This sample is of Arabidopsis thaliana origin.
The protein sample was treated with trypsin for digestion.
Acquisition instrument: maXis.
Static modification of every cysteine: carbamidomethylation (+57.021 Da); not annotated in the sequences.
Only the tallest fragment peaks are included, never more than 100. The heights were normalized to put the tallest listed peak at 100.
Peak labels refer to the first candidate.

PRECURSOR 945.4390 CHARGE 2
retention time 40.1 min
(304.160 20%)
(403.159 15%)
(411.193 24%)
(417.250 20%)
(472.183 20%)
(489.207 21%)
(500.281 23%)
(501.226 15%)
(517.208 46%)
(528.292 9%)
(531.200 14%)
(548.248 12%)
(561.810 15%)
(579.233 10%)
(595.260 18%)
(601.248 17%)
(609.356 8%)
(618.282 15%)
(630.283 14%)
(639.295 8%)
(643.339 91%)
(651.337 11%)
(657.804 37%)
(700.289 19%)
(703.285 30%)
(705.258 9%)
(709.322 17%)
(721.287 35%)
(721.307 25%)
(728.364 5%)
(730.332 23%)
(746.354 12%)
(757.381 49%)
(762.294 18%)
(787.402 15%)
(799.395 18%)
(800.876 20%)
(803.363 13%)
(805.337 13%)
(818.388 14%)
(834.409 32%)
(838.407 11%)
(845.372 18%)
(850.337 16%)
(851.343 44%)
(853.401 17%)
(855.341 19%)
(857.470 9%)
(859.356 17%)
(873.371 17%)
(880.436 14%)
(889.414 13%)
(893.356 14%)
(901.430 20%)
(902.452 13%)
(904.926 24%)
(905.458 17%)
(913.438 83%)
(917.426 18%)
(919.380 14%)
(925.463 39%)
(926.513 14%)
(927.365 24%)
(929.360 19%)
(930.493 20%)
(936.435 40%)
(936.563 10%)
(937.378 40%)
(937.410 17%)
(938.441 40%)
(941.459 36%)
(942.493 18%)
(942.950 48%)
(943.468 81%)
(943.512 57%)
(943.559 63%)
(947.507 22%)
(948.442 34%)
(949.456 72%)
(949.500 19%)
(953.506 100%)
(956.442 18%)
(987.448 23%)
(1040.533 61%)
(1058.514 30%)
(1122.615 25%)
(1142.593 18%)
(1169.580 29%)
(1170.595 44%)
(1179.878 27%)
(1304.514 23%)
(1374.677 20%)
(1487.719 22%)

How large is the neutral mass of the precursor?
It is 1888.863 Da, since (m/z − 1.00728) × 2 gives that value.

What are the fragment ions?
- y2 +ER, 304.160
- y3 +I, 417.250
- y5 +PE, 643.339
- y6 +N, 757.381
- y8 +PV, 953.506
- y9 +S, 1040.533
- y10 +E, 1169.580
- y13 +NGF, 1487.719
- y15^2 +M[+15.9949]A, 853.401
- b4, 403.159
- b5 +N, 517.208
- b7 +GF, 721.307
- b8 +E, 850.337
- b9 +S, 937.378
- b7-H2O, 703.285
- b9-CH4SO, 873.371
- precursor-CH4SO^2, 913.438
- precursor-H2O^2, 936.435

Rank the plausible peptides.
SPM[+15.9949]ANGFESPVNPEIER
Reliability: 0.99

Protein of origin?
Golgin candidate 4 (GC4, Q8VYU6), residues 53 to 69; number of other genes with the same peptide: 2.

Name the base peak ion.
m/z 953.506 is assigned as y8, that is, the last 8 residues (PVNPEIER), charge 1+.

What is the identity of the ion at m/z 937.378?
m/z: 937.378 | Ion: b9 | Description: the first 9 residues (SPMANGFES), charge 1+

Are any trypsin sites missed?
No.